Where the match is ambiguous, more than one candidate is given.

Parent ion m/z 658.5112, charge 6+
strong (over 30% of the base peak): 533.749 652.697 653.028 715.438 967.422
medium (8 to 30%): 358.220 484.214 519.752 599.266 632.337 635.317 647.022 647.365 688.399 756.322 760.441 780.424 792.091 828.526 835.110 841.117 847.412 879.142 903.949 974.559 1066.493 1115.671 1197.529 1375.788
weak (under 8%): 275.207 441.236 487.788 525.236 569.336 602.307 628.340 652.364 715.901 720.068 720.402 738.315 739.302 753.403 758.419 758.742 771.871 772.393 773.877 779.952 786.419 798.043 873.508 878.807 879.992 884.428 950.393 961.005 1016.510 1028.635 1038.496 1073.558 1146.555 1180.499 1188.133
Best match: NGDRPESPNVMIIFTDGGTHKSSKPYSTVLPTLEKK via the M+2 peak
Conf.: 90%
PTMs: none
Monoisotopic mass: 3943.0150 Da
Intensity explained: 49%
Precursor neutral mass: 3945.024 Da (M+2 peak)
Peak annotations: y2 at 275.21, y6^2 at 358.22, PTLE internal at 441.24, b9^2 at 484.21, b10-NH3^2 at 525.24, b10^2 at 533.75, b11^2 at 599.27, y12^2 at 688.40, y6 at 715.44, y20^3 at 720.07, y20^3 iso1 at 720.40, b7-H2O at 738.32, b7-NH3 at 739.30, b7 at 756.32, y21^3 at 758.42, y22^3 at 792.09, y7 at 828.53, y23^3 at 841.12, y24^3 at 878.81, y24^3 iso1 at 879.14, b9-NH3 at 950.39, b9 at 967.42, y9 at 1028.64, a10 at 1038.50, b10 at 1066.49, y10 at 1115.67, b11-NH3 at 1180.50, b11 at 1197.53, y12 at 1375.79

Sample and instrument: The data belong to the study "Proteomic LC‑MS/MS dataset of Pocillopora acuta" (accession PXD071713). Origin (species): Pocillopora acuta. The sample: material: whole larvae (pool of 10); time: planula larva. The proteins were cleaved with trypsin. Run on Q Exactive HF, fragmented with HCD.